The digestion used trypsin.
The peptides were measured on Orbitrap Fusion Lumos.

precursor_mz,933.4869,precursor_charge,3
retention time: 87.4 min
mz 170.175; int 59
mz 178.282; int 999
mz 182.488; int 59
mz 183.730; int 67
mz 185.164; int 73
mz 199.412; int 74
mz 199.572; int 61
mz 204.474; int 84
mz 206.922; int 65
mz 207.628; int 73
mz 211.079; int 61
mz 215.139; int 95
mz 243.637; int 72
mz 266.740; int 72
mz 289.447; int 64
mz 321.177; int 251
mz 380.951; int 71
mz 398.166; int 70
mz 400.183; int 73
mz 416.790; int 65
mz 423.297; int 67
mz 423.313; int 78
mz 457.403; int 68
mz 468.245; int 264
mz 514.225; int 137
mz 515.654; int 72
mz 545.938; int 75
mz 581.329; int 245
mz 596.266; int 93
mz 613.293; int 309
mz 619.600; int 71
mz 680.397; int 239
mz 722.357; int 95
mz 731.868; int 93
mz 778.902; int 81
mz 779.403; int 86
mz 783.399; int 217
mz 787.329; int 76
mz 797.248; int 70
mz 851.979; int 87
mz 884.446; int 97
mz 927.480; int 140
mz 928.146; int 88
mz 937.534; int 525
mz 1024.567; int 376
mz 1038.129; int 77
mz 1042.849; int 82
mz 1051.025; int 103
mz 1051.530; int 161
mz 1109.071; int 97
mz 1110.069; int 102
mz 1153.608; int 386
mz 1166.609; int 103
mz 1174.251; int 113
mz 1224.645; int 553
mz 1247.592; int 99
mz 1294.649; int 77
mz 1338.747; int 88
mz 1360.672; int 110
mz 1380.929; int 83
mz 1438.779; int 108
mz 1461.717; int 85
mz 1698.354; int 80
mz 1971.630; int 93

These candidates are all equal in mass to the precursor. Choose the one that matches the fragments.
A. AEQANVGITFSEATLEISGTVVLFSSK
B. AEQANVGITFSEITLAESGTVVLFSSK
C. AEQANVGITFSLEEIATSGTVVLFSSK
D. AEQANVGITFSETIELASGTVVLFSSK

Option B, AEQANVGITFSEITLAESGTVVLFSSK.

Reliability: 99%
Annotation: 215.139 internal IT | 321.177 y3 | 400.183 b4 | 468.245 y4 | 514.225 b5 | 581.329 y5 | 596.266 b6-NH3 | 613.293 b6 | 680.397 y6 | 783.399 b8 | 884.446 b9 | 927.480 precursor-H2O+++ | 937.534 y9 | 1024.567 y10 | 1153.608 y11 | 1224.645 y12 | 1247.592 b12 | 1360.672 b13 | 1438.779 y14 | 1461.717 b14